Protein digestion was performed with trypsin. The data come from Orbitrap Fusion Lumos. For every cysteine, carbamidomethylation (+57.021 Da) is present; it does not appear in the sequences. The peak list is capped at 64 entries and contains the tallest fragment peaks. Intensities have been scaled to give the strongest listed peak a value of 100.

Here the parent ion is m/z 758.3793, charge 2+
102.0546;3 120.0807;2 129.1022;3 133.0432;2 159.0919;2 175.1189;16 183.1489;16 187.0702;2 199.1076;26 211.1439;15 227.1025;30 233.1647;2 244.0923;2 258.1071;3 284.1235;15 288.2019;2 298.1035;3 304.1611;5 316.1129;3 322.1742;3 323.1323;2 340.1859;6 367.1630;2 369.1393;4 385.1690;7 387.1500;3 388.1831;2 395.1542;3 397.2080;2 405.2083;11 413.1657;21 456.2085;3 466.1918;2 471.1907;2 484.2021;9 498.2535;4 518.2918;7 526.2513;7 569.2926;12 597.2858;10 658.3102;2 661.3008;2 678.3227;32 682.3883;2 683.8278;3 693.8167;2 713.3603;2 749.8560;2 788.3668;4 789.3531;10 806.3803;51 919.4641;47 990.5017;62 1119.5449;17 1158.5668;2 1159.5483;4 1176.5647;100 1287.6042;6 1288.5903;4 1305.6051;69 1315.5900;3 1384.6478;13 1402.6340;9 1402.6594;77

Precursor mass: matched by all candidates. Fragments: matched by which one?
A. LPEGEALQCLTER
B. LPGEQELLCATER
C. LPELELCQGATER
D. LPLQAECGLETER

The answer is A.

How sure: firm
What each peak is: immonium E at 102.0546, immonium C(cam) at 133.0432, y1 at 175.1189, a2 at 183.1489, int(EG) at 187.0702, int(PE-CO) at 199.1076, b2 at 211.1439, int(PE) at 227.1025, int(GEA) at 258.1071, int(PEG) at 284.1235, int(EGE-H2O) at 298.1035, y2 at 304.1611, int(EGE) at 316.1129, b3-H2O at 322.1742, b3 at 340.1859, int(EGEA) at 387.1500, y3-NH3 at 388.1831, b4 at 397.2080, y3 at 405.2083, int(PEGE) at 413.1657, int(PEGEA) at 484.2021, a5 at 498.2535, y4 at 518.2918, b5 at 526.2513, a6 at 569.2926, b6 at 597.2858, y5-NH3 at 661.3008, y5 at 678.3227, parent-NH3++ at 749.8560, y6-H2O at 788.3668, y6-NH3 at 789.3531, y6 at 806.3803, y7 at 919.4641, y8 at 990.5017, y9 at 1119.5449, y10-NH3 at 1159.5483, y10 at 1176.5647, y11-H2O at 1287.6042, y11-NH3 at 1288.5903, y11 at 1305.6051, y12-H2O at 1384.6478, y12 at 1402.6594